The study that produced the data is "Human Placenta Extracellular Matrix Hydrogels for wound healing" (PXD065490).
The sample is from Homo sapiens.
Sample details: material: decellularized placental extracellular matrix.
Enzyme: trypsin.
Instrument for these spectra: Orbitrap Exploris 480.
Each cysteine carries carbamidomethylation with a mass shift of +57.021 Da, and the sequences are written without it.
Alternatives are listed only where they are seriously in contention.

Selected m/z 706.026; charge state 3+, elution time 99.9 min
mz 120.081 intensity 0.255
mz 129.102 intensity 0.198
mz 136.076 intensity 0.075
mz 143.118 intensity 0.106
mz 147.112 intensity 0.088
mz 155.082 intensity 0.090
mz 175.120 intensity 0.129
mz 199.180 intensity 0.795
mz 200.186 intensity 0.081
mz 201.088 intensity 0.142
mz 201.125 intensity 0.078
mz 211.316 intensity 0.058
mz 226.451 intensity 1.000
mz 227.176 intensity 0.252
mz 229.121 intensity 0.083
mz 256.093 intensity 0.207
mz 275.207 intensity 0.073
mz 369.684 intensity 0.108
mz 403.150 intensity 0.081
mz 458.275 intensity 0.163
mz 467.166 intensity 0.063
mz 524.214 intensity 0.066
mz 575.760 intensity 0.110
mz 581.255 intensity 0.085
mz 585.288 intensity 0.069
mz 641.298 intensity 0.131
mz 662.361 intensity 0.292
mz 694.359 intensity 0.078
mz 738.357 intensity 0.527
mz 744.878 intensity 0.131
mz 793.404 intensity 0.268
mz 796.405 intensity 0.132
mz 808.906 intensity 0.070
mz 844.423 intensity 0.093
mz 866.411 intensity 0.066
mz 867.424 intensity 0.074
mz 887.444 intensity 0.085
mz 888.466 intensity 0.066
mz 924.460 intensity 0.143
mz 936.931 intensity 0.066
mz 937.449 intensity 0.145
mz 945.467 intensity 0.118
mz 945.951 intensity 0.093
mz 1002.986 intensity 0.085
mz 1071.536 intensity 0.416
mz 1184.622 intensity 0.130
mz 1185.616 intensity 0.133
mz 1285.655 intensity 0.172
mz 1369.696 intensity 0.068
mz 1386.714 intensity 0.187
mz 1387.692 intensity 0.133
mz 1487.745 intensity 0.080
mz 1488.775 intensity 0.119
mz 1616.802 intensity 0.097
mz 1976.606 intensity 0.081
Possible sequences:
#1 ILDSAETTTLFQFNEMKK 99%
PTMs: none; Molecular formula: C94H150N22O31S; Calculated mass: 2115.0558 Da; Matched intensity: 43%; From protein: Collagen alpha-3(VI) chain (COL6A3, P12111); Species: Homo sapiens; Neutral mass: 2115.056 Da; Specificity: one end was not made by the enzyme
Peak assignments:
120.081,immonium F
129.102,y1-H2O
147.112,y1
199.180,a2
200.186,a2 isotope
227.176,b2
275.207,y2
403.150,DSAE internal
796.405,y6
808.906,y13 2+
844.423,y14 2+
924.460,y7
936.931,y16-NH3 2+
945.467,y16 2+
1071.536,y8
1184.622,y9
1185.616,y9 isotope
1285.655,y10
1369.696,y11-NH3
1386.714,y11
1487.745,y12
1616.802,y13